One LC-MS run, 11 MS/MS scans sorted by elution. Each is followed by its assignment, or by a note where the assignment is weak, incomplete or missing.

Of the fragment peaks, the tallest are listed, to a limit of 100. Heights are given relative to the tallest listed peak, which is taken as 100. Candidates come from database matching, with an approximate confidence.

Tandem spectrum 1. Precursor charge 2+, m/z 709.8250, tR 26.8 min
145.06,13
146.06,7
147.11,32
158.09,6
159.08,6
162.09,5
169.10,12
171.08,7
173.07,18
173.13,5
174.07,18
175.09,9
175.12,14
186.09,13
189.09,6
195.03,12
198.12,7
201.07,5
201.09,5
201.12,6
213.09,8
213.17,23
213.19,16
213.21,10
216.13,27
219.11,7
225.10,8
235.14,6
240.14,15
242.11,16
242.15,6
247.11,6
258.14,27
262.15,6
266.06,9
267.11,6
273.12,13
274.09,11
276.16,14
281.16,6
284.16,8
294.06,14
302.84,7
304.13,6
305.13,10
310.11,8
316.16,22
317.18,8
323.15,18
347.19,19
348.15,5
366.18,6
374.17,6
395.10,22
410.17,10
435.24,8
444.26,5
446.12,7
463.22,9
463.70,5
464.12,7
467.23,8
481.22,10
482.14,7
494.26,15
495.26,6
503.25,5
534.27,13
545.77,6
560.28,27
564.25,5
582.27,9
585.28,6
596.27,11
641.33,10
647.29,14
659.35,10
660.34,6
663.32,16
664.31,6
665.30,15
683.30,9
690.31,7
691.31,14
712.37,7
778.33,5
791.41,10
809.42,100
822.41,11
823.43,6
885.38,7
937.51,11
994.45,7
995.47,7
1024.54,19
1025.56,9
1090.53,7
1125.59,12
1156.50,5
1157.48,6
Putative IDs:
#1 C[Cysteinyl]ATSKPAFFAEK, probability 85%
Protein match: Annexin A1 (ANXA1, P04083)
Identified fragments: y1 147.11 | a1 195.03 | y2-H2O 258.14 | a2 266.06 | y2 276.16 | b2 294.06 | PAF internal 316.16 | TSK internal 317.18 | y3 347.19 | FAE internal 348.15 | AFF internal 366.18 | b3 395.10 | KPAF internal 444.26 | b4-H2O 464.12 | b4 482.14 | y4 494.26 | PAFFA internal 534.27 | y5 641.33 | PAFFAE internal 663.32 | y6 712.37 | b7 778.33 | y7-H2O 791.41 | y7 809.42 | y8 937.51 | y9 1024.54 | y10 1125.59

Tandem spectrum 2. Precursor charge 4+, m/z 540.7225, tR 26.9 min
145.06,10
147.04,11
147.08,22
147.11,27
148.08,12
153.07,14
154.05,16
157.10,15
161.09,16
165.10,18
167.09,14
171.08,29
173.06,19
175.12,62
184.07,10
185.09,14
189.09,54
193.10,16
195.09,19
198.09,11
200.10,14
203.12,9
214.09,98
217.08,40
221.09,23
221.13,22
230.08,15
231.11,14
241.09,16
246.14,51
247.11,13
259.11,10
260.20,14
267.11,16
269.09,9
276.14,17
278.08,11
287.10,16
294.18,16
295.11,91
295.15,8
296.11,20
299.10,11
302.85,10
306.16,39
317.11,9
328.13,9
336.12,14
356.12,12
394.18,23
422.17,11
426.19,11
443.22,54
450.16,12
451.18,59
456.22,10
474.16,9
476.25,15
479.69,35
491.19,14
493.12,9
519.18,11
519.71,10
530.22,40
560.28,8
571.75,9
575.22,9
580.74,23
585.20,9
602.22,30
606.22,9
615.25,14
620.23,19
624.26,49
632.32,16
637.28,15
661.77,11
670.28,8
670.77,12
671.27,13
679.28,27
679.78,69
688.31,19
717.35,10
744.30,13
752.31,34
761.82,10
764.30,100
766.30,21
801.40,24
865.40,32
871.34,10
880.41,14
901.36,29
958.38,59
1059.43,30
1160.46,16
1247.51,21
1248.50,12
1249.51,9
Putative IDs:
#1 YGDGGSTFQSTTGHC[Cysteinyl]VHMR, probability 90%
Protein match: Heterogeneous nuclear ribonucleoprotein H (HNRNPH1, P31943)
Identified fragments: y1 175.12 | a2 193.10 | b2 221.09 | GDG internal 230.08 | GDGG internal 287.10 | y2 306.16 | DGGS internal 317.11 | b3 336.12 | a5 422.17 | y3-NH3 426.19 | y3 443.22 | b5 450.16 | y6 2+ 451.18 | y7 2+ 479.69 | b6-H2O 519.18 | y8 2+ 530.22 | y9 2+ 580.74 | y10-H2O 2+ 615.25 | b7-H2O 620.23 | y10 2+ 624.26 | y11-H2O 2+ 679.28 | y11-NH3 2+ 679.78 | y12 2+ 761.82 | y5 764.30 | y6 901.36 | y7 958.38 | y8 1059.43 | y10 1247.51

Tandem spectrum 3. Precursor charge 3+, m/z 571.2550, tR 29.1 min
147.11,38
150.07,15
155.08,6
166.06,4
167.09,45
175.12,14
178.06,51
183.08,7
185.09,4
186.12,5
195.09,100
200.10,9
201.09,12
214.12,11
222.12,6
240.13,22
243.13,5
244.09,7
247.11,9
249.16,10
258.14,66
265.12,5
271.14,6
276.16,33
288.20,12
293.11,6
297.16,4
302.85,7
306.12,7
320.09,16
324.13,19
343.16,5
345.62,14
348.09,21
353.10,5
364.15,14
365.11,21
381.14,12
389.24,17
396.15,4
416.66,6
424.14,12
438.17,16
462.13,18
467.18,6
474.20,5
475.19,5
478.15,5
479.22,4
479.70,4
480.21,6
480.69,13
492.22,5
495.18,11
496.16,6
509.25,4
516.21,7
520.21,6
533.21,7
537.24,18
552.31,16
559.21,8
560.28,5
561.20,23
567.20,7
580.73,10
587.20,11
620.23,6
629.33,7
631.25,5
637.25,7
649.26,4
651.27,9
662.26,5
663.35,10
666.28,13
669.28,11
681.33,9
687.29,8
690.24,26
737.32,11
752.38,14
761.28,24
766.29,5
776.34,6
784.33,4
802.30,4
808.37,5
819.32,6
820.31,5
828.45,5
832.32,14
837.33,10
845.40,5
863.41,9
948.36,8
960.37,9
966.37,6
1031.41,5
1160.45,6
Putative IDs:
#1 GHENVEAAQAEYIEK + an aluminium ion in place of three protons (+23.958 Da) (site open), probability 90%
Protein match: Propionyl-CoA carboxylase beta chain, mitochondrial (PCCB, P05166)
Identified fragments: y1 147.11 | a2 167.09 | EA-H2O internal 183.08 | NV-CO internal 186.12 | b2 195.09 | AQ internal 200.10 | EA internal 201.09 | NV internal 214.12 | IE internal 243.13 | y2-H2O 258.14 | EY-CO internal 265.12 | AAQ internal 271.14 | y2 276.16 | EY internal 293.11 | a3 320.09 | NVE internal 343.16 | b6 2+ 345.62 | b3 348.09 | AEY internal 364.15 | b7 2+ 381.14 | y3 389.24 | b8 2+ 416.66 | b4 462.13 | b9 2+ 480.69 | E[Cation:Al]NVE internal 496.16 | b10 2+ 516.21 | a5 533.21 | y4 552.31 | b5 561.20 | b11 2+ 580.73 | b12 2+ 662.26 | b6 690.24 | y6 752.38 | b7 761.28 | b8 832.32 | y7-NH3 863.41 | b9 960.37 | b10 1031.41 | b11 1160.45

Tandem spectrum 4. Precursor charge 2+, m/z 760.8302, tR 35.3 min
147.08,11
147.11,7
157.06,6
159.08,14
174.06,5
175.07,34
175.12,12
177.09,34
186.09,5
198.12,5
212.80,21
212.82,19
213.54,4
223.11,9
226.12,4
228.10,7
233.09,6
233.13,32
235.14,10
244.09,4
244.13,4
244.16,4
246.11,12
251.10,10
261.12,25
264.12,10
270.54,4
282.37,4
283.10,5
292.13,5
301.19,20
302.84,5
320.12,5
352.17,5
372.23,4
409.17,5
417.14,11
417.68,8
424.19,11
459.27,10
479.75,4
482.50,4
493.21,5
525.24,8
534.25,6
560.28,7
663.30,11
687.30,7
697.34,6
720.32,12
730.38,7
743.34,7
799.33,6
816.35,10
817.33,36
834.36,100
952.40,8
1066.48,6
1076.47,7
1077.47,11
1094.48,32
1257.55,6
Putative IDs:
#1 KFEEEGNPYYSSA, probability 99%
Protein match: Methylcrotonoyl-CoA carboxylase beta chain, mitochondrial (MCCC2, Q9HCC0)
Specificity: one end was not made by the enzyme
Identified fragments: SS-CO internal 147.08 | SS-H2O internal 157.06 | y2-H2O 159.08 | SS internal 175.07 | y2 177.09 | YS-CO internal 223.11 | YS-H2O internal 233.09 | PY-CO internal 233.13 | y3-H2O 246.11 | YS internal 251.10 | PY internal 261.12 | y3 264.12 | y4-H2O 409.17 | b7 2+ 417.68 | PYY internal 424.19 | b5 663.30 | y6 687.30 | b6 720.32 | b7-H2O 816.35 | b7-NH3 817.33 | b7 834.36 | a9 1066.48 | b9-H2O 1076.47 | b9 1094.48 | b10 1257.55

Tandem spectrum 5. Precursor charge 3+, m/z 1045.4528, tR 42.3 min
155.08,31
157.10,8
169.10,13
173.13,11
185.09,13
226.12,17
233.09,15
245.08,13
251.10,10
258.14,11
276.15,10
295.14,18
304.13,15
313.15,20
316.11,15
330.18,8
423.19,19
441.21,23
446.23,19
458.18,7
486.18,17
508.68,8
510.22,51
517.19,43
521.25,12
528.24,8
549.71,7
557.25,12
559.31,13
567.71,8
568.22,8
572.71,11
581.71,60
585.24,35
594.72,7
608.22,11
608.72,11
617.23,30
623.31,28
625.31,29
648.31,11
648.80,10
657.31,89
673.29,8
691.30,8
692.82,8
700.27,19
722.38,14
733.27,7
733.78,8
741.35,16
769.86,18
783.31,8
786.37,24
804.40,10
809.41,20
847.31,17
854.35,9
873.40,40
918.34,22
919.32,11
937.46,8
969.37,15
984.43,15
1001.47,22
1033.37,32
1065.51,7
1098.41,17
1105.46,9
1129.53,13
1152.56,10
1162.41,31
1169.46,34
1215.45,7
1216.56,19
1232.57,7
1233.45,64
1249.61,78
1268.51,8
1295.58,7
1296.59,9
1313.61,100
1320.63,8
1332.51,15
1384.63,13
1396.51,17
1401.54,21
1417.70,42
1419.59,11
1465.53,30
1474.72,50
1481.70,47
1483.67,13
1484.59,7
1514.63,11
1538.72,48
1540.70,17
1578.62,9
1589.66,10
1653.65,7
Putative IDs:
#1 NSMHVDM[Dioxidation]ADEAYSIGPAPSQQSYLSM[Oxidation]EK, probability 50%
#2 NSM[Dioxidation]HVDMADEAYSIGPAPSQQSYLSM[Oxidation]EK, probability 35%
Protein match: Methylcrotonoyl-CoA carboxylase subunit alpha, mitochondrial (MCCC1, Q96RQ3)
Identified fragments (top candidate): GP internal 155.08 | PS-CO internal 157.10 | PA internal 169.10 | PS internal 185.09 | GPA internal 226.12 | YS-H2O internal 233.09 | DE internal 245.08 | YS internal 251.10 | y2-H2O 258.14 | y2 276.15 | PSQ-H2O internal 295.14 | PSQ internal 313.15 | ADE internal 316.11 | y3 423.19 | PSQQ internal 441.21 | y4-CH4SO 446.23 | b9-NH3 2+ 508.68 | y4 510.22 | b9 2+ 517.19 | PSQQS internal 528.24 | y5-CH4SO 559.31 | b10-H2O 2+ 572.71 | b10 2+ 581.71 | b11-H2O 2+ 608.22 | b11-NH3 2+ 608.72 | b11 2+ 617.23 | y5 623.31 | y11-CH4SO 2+ 625.31 | y11-H2O 2+ 648.31 | y11-NH3 2+ 648.80 | y11 2+ 657.31 | PSQQSY internal 691.30 | y12 2+ 692.82 | y6-CH4SO 722.38 | b13-H2O 2+ 733.27 | b13-H2O 2+ isotope 733.78 | y13 2+ 741.35 | y14 2+ 769.86 | y6 786.37 | y7-CH4SO 809.41 | b7 847.31 | y7 873.40 | b8 918.34 | y8-CH4SO 937.46 | y8-NH3 984.43 | y8 1001.47 | b9 1033.37 | y9 1129.53 | y10-CH4SO 1152.56 | b10 1162.41 | b11-H2O 1215.45 | y10 1216.56 | b11 1233.45 | y11-CH4SO 1249.61 | y11-H2O 1295.58 | y11-NH3 1296.59 | y11 1313.61 | y12 1384.63 | b12 1396.51 | y13-CH4SO 1417.70 | b13-H2O 1465.53 | y14-CH4SO 1474.72 | y13 1481.70 | y14 1538.72 | b14-H2O 1578.62 | b15 1653.65

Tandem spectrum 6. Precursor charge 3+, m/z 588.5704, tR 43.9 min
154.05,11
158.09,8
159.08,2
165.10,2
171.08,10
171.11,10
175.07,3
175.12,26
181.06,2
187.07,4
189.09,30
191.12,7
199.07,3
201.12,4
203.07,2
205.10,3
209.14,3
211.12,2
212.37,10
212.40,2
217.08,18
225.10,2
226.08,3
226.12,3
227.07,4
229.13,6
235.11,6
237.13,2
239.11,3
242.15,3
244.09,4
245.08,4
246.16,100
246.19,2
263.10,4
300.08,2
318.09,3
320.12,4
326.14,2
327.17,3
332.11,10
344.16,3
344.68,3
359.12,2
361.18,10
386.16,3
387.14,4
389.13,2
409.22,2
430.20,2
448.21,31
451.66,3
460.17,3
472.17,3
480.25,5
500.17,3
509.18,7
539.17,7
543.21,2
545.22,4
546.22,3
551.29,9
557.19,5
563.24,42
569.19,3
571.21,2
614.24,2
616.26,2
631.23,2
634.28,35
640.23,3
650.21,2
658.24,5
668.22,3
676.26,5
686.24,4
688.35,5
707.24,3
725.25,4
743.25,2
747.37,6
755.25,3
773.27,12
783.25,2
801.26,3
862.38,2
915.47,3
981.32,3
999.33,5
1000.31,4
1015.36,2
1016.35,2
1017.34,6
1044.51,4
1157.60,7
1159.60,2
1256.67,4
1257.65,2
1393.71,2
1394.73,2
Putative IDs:
#1 SEDFGVNEDLADSDAR, carrying an aluminium ion in place of three protons (+23.958 Da) at an undetermined site, probability 90%
Protein match: Annexin A1 (ANXA1, P04083)
Identified fragments: y1-NH3 158.09 | AD-CO internal 159.08 | DS-CO internal 175.07 | y1 175.12 | AD internal 187.07 | a2 189.09 | b2-H2O 199.07 | DS internal 203.07 | FG internal 205.10 | b2 217.08 | NE-H2O internal 226.08 | ED-H2O internal 227.07 | y2-NH3 229.13 | NE internal 244.09 | ED internal 245.08 | y2 246.16 | DSD-H2O internal 300.08 | DSD internal 318.09 | y3-NH3 344.16 | NED internal 359.12 | y3 361.18 | ADSD internal 389.13 | y4-H2O 430.20 | y4 448.21 | y5-NH3 546.22 | y5 563.24 | y6-H2O 616.26 | y6 634.28 | y7 747.37 | b7-H2O 755.25 | b7 773.27 | b9-H2O 999.33 | b9-NH3 1000.31 | b9 1017.34

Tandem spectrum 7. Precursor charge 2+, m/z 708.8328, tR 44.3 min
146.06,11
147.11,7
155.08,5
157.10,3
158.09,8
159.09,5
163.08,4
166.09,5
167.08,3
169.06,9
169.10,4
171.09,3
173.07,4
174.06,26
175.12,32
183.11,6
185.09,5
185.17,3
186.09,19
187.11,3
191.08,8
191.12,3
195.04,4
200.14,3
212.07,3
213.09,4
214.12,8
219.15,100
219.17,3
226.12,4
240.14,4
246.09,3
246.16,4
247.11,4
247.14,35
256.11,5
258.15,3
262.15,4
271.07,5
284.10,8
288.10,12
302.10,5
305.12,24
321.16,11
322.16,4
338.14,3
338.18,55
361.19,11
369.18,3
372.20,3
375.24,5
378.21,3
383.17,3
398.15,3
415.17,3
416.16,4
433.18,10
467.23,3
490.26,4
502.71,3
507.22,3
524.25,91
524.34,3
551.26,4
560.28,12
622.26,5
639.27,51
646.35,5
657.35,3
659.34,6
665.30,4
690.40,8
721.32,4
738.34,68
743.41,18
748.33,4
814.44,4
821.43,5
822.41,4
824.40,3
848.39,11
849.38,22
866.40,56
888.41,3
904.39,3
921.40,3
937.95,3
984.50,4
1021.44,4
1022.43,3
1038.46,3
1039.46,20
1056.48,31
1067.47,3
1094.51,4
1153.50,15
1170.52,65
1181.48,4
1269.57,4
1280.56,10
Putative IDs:
#1 FVNW[Trp->Kynurenin]QVDGEYR, probability 90%
Protein match: Mitochondrial import receptor subunit TOM40 homolog (TOMM40, O96008)
Identified fragments: y1-NH3 158.09 | W immonium 159.09 | y1 175.12 | VN internal 214.12 | a2 219.15 | b2 247.14 | NW[Trp->Kynurenin] internal 305.12 | y2-NH3 321.16 | y2 338.18 | b3 361.19 | NW[Trp->Kynurenin]Q internal 433.18 | y3 467.23 | y4-NH3 507.22 | y4 524.25 | b4 551.26 | y5 639.27 | y6-NH3 721.32 | y6 738.34 | y7-H2O 848.39 | y7-NH3 849.38 | y7 866.40 | y8-H2O 1038.46 | y8-NH3 1039.46 | y8 1056.48 | y9-NH3 1153.50 | y9 1170.52

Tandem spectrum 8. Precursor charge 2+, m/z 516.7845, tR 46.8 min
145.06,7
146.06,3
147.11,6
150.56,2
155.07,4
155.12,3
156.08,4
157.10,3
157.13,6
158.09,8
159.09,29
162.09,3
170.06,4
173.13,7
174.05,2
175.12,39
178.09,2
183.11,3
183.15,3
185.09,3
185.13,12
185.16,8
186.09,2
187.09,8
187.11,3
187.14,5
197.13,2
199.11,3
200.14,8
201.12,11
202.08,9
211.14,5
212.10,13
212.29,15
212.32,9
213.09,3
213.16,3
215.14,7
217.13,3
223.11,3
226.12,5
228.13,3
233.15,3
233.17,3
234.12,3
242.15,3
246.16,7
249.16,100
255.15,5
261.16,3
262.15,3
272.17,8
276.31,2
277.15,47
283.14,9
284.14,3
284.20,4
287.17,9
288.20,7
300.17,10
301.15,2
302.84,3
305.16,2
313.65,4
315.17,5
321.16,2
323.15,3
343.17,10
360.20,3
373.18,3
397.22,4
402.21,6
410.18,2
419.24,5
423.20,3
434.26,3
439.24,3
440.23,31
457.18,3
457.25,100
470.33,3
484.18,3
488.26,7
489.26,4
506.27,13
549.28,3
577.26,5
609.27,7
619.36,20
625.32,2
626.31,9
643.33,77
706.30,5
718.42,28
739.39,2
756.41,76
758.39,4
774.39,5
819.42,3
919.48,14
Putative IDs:
#1 LYIWPNAR, probability 99%
Protein match: Methylcrotonoyl-CoA carboxylase beta chain, mitochondrial (MCCC2, Q9HCC0)
Specificity: one end was not made by the enzyme
Identified fragments: y1-NH3 158.09 | W immonium 159.09 | y1 175.12 | NA internal 186.09 | PN internal 212.10 | y2 246.16 | a2 249.16 | b2 277.15 | PNA internal 283.14 | WP internal 284.14 | y5-NH3 2+ 313.65 | y3-NH3 343.17 | y3 360.20 | IWP internal 397.22 | y4-H2O 439.24 | y4-NH3 440.23 | y4 457.25 | y5-NH3 626.31 | y5 643.33 | y6-NH3 739.39 | y6 756.41 | y7 919.48

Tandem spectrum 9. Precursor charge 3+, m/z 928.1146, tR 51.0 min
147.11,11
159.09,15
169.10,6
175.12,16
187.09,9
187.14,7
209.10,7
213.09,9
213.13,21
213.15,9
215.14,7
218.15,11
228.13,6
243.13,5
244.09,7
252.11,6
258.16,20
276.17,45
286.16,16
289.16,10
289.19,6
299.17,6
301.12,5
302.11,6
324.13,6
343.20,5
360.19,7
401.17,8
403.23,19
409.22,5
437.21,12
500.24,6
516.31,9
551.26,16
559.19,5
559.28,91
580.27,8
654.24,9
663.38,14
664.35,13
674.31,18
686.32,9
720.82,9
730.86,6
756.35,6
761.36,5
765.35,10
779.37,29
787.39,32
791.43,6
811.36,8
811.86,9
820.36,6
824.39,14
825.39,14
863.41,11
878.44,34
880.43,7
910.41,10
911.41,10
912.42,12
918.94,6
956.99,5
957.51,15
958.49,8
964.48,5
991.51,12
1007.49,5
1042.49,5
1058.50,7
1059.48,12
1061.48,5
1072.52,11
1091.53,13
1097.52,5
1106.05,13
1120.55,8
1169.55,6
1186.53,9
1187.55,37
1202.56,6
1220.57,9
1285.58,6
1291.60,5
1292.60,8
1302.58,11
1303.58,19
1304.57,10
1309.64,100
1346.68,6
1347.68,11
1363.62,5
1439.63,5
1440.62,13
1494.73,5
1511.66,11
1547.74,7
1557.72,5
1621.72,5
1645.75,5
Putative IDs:
#1 GTHLCSTTPDRPPPSQASSHHHHHR as its M+2 isotope, probability 65%
Identified fragments: y1 175.12 | b4 409.22 | b14 2+ 730.86 | y19 2+ 1091.53 | b11 1169.55 | b15 1547.74

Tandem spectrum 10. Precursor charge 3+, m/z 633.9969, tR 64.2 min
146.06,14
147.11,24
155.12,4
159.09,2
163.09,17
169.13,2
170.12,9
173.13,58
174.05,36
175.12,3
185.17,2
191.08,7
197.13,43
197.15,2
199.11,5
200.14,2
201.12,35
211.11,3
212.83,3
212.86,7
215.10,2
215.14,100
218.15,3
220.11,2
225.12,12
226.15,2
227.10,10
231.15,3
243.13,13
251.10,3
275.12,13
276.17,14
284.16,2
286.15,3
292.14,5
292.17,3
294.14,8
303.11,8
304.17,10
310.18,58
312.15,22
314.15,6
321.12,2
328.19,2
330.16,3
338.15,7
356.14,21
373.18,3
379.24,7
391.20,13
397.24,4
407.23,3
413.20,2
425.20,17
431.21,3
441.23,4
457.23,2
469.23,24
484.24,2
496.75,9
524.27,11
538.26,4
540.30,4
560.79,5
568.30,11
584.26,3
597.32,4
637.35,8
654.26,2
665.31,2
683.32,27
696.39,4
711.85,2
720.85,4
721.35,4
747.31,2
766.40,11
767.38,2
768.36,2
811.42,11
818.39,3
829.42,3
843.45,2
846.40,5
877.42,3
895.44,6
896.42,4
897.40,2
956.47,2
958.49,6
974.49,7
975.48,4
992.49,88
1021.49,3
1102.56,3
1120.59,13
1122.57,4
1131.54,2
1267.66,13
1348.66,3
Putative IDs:
#1 EISLW[Trp->Kynurenin]FKPEELVDYK, probability 90%
Protein match: Nucleoside diphosphate kinase B (NME2, P22392)
Identified fragments: y1 147.11 | W immonium 159.09 | IS-CO internal 173.13 | PE-CO internal 199.11 | IS internal 201.12 | VD internal 215.10 | a2 215.14 | b2-H2O 225.12 | KP internal 226.15 | PE internal 227.10 | b2 243.13 | FK internal 276.17 | LW[Trp->Kynurenin] internal 304.17 | y2 310.18 | b3-H2O 312.15 | LVD internal 328.19 | b3 330.16 | W[Trp->Kynurenin]F internal 338.15 | PEE internal 356.14 | SLW[Trp->Kynurenin]-H2O internal 373.18 | SLW[Trp->Kynurenin] internal 391.20 | y3 425.20 | ELVD internal 457.23 | PEEL internal 469.23 | KPEE internal 484.24 | y8 2+ 496.75 | y4 524.27 | y9 2+ 560.79 | PEELV internal 568.30 | y5 637.35 | PEELVD internal 683.32 | y11-NH3 2+ 720.85 | y11-NH3 2+ isotope 721.35 | y6 766.40 | y13 2+ 829.42 | b14 2+ 877.42 | y7 895.44 | y8-H2O 974.49 | y8-NH3 975.48 | y8 992.49 | y9-H2O 1102.56 | y9 1120.59 | y10 1267.66

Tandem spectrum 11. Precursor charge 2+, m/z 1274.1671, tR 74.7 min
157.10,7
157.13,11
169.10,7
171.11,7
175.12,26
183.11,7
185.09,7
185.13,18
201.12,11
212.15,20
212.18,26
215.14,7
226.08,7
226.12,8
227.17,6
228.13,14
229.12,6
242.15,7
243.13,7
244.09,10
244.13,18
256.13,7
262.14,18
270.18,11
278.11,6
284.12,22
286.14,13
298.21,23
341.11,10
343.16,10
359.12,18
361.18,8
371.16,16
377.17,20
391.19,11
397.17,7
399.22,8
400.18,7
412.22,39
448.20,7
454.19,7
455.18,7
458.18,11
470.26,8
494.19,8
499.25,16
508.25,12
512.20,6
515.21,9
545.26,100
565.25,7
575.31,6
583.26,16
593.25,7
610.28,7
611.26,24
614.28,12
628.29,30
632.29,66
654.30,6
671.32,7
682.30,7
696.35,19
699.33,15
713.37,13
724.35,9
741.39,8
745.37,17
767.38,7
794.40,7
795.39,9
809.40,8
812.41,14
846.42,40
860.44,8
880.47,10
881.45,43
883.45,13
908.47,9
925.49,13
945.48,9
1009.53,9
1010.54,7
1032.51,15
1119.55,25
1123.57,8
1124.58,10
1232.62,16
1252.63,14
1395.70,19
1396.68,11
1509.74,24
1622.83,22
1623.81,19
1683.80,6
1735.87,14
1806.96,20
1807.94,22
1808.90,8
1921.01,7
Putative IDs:
#1 LSTPSASPAIPPLVHCADKSLPW[Dioxidation]K, probability 30%
Identified fragments: b2-H2O 183.11 | b2 201.12 | b4 399.22 | y4 575.31 | b9-H2O 794.40 | b9 812.41 | b10 925.49 | y21 2+ 1123.57 | y14 1622.83 | y16 1806.96

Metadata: Taxon: Homo sapiens. Recorded for this sample: strain: A549; material: cells; extract: streptavidin pull-down of biotinylated proteins. Digest: trypsin. Note that the data were acquired on Q Exactive HF with HCD fragmentation.